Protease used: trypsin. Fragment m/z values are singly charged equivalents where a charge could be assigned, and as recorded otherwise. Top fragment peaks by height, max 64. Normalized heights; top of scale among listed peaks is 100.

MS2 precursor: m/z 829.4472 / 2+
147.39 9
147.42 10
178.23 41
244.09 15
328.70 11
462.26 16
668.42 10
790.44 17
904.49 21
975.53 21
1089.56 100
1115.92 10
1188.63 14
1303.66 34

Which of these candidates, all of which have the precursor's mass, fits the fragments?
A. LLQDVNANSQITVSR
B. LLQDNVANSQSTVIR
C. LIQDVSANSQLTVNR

Selected: A, LLQDVNANSQITVSR.

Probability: 99%
Fragment assignments:
mz,ion
462.26,y4+
790.44,y7+
904.49,y8+
975.53,y9+
1089.56,y10+
1188.63,y11+
1303.66,y12+
244.09,int(QD)